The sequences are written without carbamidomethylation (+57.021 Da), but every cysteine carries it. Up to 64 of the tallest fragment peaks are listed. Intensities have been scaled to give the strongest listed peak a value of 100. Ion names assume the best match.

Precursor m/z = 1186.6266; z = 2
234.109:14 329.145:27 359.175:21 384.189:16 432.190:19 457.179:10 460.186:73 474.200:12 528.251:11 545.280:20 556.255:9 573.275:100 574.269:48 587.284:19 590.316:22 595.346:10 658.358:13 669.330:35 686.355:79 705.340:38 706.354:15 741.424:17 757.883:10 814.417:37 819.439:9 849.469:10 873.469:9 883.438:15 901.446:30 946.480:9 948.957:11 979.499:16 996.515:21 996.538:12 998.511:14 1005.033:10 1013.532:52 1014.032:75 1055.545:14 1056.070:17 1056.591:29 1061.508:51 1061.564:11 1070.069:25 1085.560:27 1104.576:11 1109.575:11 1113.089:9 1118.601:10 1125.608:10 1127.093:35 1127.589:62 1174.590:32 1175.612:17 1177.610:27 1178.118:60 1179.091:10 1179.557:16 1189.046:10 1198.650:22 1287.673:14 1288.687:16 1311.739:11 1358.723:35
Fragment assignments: 234.109 is y2 +NT | 590.316 is y5 +KDI | 705.340 is y6 +D | 946.480 is y8 +QL | 1061.508 is y9 +D | 1174.590 is y10 +L | 1287.673 is y11 +L | 1358.723 is y12 +A | 329.145 is b3 +VDN | 460.186 is b4 +M | 573.275 is b5 +I | 686.355 is b6 +I | 814.417 is b7 +Q | 901.446 is b8 +S | 1085.560 is b10 +IA | 1198.650 is b11 +L | 1311.739 is b12 +L | 1013.532 is b18^2+ | 1070.069 is b19^2+ +I | 1127.093 is b20^2+ +N | 1014.032 is y18-NH3^2+ | 669.330 is b6-NH3 | 883.438 is b8-H2O | 996.515 is b9-H2O | 1005.033 is b18-NH3^2+ | 1061.564 is b19-NH3^2+ | 432.190 is a4 | 658.358 is a6 | 1177.610 is prec-H2O^2+ | 1178.118 is prec-NH3^2+ | 359.175 is int. NMI | 474.200 is int. DNMI | 1127.589 is b20^2+ 13C | 1288.687 is y11 13C
Proposed sequence: VDNMIIQSIALLDQLDKDINT
Est. probability: 0.99
Formula: C102H174N26O36S; Precursor mass error: +3.4 ppm; Matched intensity: 73%; Cleavages seen: 16 of 20; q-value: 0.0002; Measured neutral mass: 2371.239 Da

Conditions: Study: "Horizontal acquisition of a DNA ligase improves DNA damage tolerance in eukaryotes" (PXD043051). Species: Adineta vaga. Recorded for this sample: material: whole animal soluble protein extract. Digestion: trypsin. Mass spectrometer: timsTOF Pro.